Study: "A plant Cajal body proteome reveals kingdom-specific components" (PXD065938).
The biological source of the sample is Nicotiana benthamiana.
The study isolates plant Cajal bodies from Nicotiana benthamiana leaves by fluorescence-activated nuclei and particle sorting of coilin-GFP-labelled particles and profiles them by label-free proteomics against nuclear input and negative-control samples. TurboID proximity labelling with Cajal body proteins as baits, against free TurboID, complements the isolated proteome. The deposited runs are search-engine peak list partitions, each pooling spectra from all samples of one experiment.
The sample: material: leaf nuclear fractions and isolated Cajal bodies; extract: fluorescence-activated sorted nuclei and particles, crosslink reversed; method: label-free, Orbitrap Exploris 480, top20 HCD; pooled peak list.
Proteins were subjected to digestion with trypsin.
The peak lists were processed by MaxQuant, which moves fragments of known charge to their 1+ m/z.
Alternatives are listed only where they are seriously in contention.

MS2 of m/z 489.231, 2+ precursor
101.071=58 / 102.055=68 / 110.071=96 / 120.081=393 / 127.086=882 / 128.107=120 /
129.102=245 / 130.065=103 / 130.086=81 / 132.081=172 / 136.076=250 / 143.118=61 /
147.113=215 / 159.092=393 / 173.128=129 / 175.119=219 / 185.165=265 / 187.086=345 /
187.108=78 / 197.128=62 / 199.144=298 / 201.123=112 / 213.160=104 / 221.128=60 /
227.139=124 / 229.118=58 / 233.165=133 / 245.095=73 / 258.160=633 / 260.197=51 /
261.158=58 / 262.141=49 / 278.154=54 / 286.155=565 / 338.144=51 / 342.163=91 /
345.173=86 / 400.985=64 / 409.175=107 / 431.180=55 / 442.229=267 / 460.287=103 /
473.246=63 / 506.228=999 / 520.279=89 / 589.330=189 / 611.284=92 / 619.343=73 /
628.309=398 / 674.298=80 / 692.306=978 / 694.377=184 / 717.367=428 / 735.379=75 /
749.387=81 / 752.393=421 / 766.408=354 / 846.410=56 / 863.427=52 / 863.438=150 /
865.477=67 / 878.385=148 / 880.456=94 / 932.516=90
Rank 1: VWWPM(ox)DK 99%
PTMs: oxidation on M5
Chemical formula: C47H64N10O11S
Explained intensity: 42%
Cleavages seen: 6 of 6
Marked peaks:
101.071=58 unassigned / 102.055=68 unassigned / 110.071=96 unassigned / 120.081=393 unassigned / 127.086=882 unassigned / 128.107=120 unassigned /
129.102=245 y1-H2O / 130.065=103 unassigned / 130.086=81 y1-NH3 / 132.081=172 unassigned / 136.076=250 unassigned / 143.118=61 unassigned /
147.113=215 y1 / 159.092=393 Imm-W / 173.128=129 unassigned / 175.119=219 unassigned / 185.165=265 unassigned / 187.086=345 unassigned /
187.108=78 unassigned / 197.128=62 unassigned / 199.144=298 unassigned / 201.123=112 unassigned / 213.160=104 unassigned / 221.128=60 unassigned /
227.139=124 unassigned / 229.118=58 unassigned / 233.165=133 unassigned / 245.095=73 unassigned / 258.160=633 a2 / 260.197=51 unassigned /
261.158=58 unassigned / 262.141=49 y2 / 278.154=54 unassigned / 286.155=565 b2 / 338.144=51 y5-NH3(2+) / 342.163=91 unassigned /
345.173=86 unassigned / 400.985=64 unassigned / 409.175=107 y3 / 431.180=55 y6-NH3(2+) / 442.229=267 y4-CH4SO / 460.287=103 unassigned /
473.246=63 unassigned / 506.228=999 y4 / 520.279=89 unassigned / 589.330=189 unassigned / 611.284=92 unassigned / 619.343=73 unassigned /
628.309=398 y5-CH4SO / 674.298=80 y5-H2O / 692.306=978 y5 / 694.377=184 unassigned / 717.367=428 unassigned / 735.379=75 unassigned /
749.387=81 unassigned / 752.393=421 unassigned / 766.408=354 unassigned / 846.410=56 unassigned / 863.427=52 unassigned / 863.438=150 unassigned /
865.477=67 unassigned / 878.385=148 y6 / 880.456=94 unassigned / 932.516=90 unassigned